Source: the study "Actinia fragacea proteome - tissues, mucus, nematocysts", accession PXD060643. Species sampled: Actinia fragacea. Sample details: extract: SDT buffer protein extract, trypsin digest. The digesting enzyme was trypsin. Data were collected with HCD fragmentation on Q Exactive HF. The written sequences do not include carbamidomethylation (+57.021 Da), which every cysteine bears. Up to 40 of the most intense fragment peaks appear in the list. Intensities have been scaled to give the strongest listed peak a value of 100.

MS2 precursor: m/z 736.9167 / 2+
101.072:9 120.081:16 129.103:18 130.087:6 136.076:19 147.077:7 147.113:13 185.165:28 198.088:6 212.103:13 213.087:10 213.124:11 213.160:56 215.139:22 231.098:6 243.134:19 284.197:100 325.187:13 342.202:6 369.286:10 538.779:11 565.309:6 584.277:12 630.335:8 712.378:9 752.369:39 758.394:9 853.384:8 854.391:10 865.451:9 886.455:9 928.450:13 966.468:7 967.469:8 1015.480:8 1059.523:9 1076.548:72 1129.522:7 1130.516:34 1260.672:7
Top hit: LVALPNLPAHQQTA [90%]
Chemical formula: C66H109N19O19 | Precursor mass error: +2.8 ppm | Bond coverage: 6 of 13 | Observed mass: 1471.819 Da
Explained peaks:
- 584.277: y5
- 752.369: y7
- 865.451: y8
- 1076.548: y10
- 538.779: y10 2+
- 1260.672: y12
- 213.160: b2
- 284.197: b3
- 1059.523: y10-NH3
- 185.165: a2
- 212.103: internal-PN
- 325.187: internal-LPN
- 630.335: internal-PNLPAH
- 101.072: immonium Q